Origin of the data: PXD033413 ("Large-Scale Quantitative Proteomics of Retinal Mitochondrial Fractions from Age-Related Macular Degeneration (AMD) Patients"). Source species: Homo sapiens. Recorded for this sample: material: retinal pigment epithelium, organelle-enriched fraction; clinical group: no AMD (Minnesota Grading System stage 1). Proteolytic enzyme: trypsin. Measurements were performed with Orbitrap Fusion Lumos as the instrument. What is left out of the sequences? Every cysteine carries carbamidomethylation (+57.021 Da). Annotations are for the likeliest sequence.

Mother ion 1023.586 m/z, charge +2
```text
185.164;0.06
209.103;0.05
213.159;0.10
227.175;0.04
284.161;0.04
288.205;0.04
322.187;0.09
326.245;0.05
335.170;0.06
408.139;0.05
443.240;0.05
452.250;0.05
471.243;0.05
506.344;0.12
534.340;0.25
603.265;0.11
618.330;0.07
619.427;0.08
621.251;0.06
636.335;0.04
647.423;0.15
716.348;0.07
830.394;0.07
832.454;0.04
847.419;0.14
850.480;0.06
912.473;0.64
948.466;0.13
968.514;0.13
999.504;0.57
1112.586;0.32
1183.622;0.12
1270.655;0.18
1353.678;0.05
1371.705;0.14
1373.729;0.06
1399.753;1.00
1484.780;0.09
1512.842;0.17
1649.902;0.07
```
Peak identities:
y12	1399.753
y13	1512.842
y14	1649.902
b2	213.159
b3	326.245
b5	534.340
b6	647.423
a2	185.164
a5	506.344
a6	619.427
int IAH	322.187
Matches:
1) VIIAHLPLLICCLQGLGR, probability 90%
Mods: only the fixed ones; Intensity explained: 38%; Cleavages seen: 5 of 17; Source protein: Phosphatidylinositol 4-kinase alpha (PI4KA, P42356); Position in protein: 474-491; Residues the ladder does not order: V1-I2, P7-R18